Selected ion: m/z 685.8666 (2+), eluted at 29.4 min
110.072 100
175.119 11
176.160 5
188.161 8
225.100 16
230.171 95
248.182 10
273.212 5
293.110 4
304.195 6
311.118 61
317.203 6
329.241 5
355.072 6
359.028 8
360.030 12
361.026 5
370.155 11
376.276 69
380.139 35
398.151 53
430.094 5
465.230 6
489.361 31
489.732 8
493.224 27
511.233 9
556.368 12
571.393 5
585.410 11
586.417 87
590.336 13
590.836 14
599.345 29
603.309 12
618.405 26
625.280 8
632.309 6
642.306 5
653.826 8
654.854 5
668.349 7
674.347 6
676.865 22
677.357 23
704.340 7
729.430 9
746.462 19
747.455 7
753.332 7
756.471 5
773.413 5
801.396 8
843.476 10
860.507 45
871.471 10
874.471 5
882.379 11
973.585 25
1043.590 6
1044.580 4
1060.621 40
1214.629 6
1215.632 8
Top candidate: [+42.0106]-MHSLNQEIK[+229.1629]
Match confidence: very strong, 99%
Molecular formula: C56[13C]4H100N15[15N]O18S; Theoretical neutral mass: 1369.7227 Da; Backbone bonds with an ion: 8 of 8; From protein: Dual specificity protein phosphatase 19 (Dusp19, Q99N12); Protein positions: 1-9; Species: Mus musculus; Precursor neutral mass: 1369.719 Da; Stretches of unproven order: none
Peak annotations:
110.07  immonium H
225.10  internal-HS
230.17  cleaved tag
293.11  b2-H2O
311.12  b2
370.16  a3
376.28  y1
380.14  b3-H2O
398.15  b3
489.36  y2
493.22  b4-H2O
511.23  b4
590.34  y8-H2O²⁺
590.84  y8-NH3²⁺
599.35  y8²⁺
618.41  y3
625.28  b5
676.87  prec-H2O²⁺
677.36  prec-NH3²⁺
729.43  y4-NH3
746.46  y4
753.33  b6
843.48  y5-NH3
860.51  y5
882.38  b7
973.59  y6
1043.59  y7-NH3
1060.62  y7

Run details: Taxonomy: Mus musculus. Sample details: material: brain; tmt mix: wobbler and wild type; fraction: 5. Proteins were proteolysed with trypsin. MS used: Q Exactive.